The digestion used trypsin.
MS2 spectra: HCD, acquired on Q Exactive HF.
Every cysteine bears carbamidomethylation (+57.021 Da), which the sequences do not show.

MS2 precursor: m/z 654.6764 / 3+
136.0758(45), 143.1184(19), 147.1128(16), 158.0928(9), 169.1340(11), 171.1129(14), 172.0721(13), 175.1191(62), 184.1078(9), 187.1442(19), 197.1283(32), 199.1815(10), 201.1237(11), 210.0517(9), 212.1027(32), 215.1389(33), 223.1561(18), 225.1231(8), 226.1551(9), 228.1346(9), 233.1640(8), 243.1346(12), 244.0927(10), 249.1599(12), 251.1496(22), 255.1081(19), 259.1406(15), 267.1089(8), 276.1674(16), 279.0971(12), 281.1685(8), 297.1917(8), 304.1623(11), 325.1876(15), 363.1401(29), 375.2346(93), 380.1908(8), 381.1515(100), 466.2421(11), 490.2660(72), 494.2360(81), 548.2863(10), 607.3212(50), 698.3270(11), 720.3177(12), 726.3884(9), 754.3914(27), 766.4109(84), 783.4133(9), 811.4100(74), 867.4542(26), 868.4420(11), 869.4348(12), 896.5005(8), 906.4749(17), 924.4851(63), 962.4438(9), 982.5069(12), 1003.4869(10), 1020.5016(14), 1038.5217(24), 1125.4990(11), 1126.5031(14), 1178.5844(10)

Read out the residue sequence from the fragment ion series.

The precursor m/z of 654.6764 at charge 3+ translates to a neutral mass of 1961.007 Da.

y fragments, read from the C-terminus, starting with one water and one proton (19.018):
y1 175.1191: +156.1013 = R
y2 276.1674: +101.0483 = T
y3 375.2346: +99.0672 = V
y4 490.2660: +115.0314 = D
y6 766.4109: +276.1449 = a gap that may be L/I + Y (this step gives no order)
y7 867.4542: +101.0433 = T
Difference between MH+ and the last y ion: 1094.56 = a gap of unknown composition

b series read N-terminus first; origin at a proton (1.007):
b2 244.0927: +243.0854 = a gap that may be D + Q, or E + N, or G + W (this step gives no order)
b3 381.1515: +137.0588 = H
b4 494.2360: +113.0845 = L/I
b5 607.3212: +113.0852 = L/I
b6 754.3914: +147.0702 = F
b7 811.4100: +57.0186 = G
b8 924.4851: +113.0751 = L/I

b 924.4851 plus y 867.4542 differs from the neutral mass plus two protons by 171.08 = a gap that may be G + N (this step gives no order)

From these steps alone: {243.0854}HLLFGL{171.08}T{276.1449}DVTR. L = Leu or Ile.

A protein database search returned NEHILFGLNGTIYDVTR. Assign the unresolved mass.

- NE: calculated 243.086, observed 243.0854
- NG: calculated 171.064, observed 171.08
- IY: calculated 276.147, observed 276.1449
Calculated mass 1961.001 Da; observed 1961.007 Da.

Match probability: 99%
Identified fragments:
- 175.1191: y1+
- 276.1674: y2+
- 375.2346: y3+
- 490.2660: y4+
- 766.4109: y6+
- 867.4542: y7+
- 244.0927: b2+
- 381.1515: b3+
- 494.2360: b4+
- 607.3212: b5+
- 304.1623: b5++
- 754.3914: b6+
- 811.4100: b7+
- 924.4851: b8+
- 548.2863: b10++
- 158.0928: y1-NH3+
- 259.1406: y2-NH3+
- 1020.5016: y9-H2O+
- 726.3884: y13-NH3++
- 363.1401: b3-H2O+
- 906.4749: b8-H2O+
- 1178.5844: b11-H2O+
- 466.2421: a4+
- 783.4133: a7+
- 896.5005: a8+
- 143.1184: int(GL-CO)
- 171.1129: int(GL)
- 172.0721: int(NG)
- 187.1442: int(TI-CO)
- 197.1283: int(TI-H2O)
- 201.1237: int(VT)
- 215.1389: int(TI)
- 223.1561: int(HI-CO)
- 228.1346: int(LN)
- 251.1496: int(HI)
- 267.1089: int(EH)
- 279.0971: int(YD)
- 380.1908: int(EHI)
- 136.0758: imm. Y